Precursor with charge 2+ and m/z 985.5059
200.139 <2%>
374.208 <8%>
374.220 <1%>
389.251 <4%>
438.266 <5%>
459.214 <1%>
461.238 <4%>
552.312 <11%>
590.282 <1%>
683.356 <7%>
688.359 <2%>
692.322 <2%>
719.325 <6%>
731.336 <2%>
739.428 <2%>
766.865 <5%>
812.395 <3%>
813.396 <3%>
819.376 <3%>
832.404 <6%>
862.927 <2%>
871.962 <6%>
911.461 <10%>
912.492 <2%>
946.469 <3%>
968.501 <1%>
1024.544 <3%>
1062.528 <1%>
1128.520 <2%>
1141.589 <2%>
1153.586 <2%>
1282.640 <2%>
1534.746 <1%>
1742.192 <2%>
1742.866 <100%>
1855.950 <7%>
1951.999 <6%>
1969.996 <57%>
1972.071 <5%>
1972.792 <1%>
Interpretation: NLPIYSEEIVEMYK[+57.0215]GK
Assignment confidence: 70%
Other contenders: something unlisted, probability 30%
Assigned peaks: 389.251 (y3), 552.312 (y4), 683.356 (y5), 812.395 (y6), 911.461 (y7), 1024.544 (y8), 1153.586 (y9), 1282.640 (y10), 766.865 (y12 2+), 1742.866 (y14), 1855.950 (y15), 438.266 (b4), 688.359 (b6), 862.927 (y14-H2O 2+), 1141.589 (b10-NH3), 200.139 (a2), 1969.996 (prec), 374.208 (internal PIY), 461.238 (internal PIYS), 590.282 (internal PIYSE), 719.325 (internal PIYSEE)

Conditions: Source species: Mus musculus. Conditions of this sample: material: bone marrow myeloma cells; treatment: immunoprecipitation with anti-YBX1 antibody; extract: YBX1 immunoprecipitate, in-gel trypsin digest. The peptides come from proteins digested with trypsin. Spectra were acquired by CID fragmentation; the instrument was Q Exactive HF.